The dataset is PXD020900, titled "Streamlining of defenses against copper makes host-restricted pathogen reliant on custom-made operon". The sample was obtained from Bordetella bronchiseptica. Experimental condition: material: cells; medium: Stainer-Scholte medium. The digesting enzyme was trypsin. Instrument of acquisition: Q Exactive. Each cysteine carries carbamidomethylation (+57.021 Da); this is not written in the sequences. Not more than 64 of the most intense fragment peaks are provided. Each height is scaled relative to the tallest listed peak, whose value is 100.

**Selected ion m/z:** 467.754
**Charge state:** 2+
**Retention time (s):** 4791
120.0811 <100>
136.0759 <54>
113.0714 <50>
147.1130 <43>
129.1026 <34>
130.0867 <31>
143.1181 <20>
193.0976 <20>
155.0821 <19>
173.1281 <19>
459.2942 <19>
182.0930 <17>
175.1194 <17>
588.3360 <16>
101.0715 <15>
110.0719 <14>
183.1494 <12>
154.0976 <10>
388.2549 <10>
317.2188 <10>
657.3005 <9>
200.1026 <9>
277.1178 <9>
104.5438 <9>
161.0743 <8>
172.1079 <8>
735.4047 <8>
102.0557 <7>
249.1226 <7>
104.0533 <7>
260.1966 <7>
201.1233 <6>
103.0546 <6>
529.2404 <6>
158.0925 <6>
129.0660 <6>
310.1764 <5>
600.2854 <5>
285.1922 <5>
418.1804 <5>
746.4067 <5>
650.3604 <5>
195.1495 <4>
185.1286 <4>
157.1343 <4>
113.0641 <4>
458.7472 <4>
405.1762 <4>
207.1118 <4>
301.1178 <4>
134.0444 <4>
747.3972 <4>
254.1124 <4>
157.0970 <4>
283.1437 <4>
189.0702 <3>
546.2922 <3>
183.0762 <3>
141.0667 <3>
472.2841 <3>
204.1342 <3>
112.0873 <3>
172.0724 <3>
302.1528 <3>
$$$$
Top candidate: QAFEAAGLK
Conf.: 0.99
Modifications: none; Formula: C42H67N11O13; Theoretical neutral mass: 933.4920 Da; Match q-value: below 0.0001; Taxon: Bordetella bronchiseptica; Residues the ladder does not order: Q1-A2
Fragment annotation: y(1) +K = 147.1130, y(2) +L = 260.1966, y(3) +G = 317.2188, y(4) +A = 388.2549, y(5) +A = 459.2942, y(6) +E = 588.3360, y(7) +F = 735.4047, b(2) +QA = 200.1026, y(1)-18 = 129.1026, y(1)-17 = 130.0867, b(2)-18 = 182.0930, b(2)-17 = 183.0762, b(5)-18 = 529.2404, b(7)-18 = 657.3005, a(1) = 101.0715, a(2) = 172.1079, parent-18^2 = 458.7472, AG internal = 129.0660, FE-28 internal = 249.1226, FE internal = 277.1178, E immonium = 102.0557, F immonium = 120.0811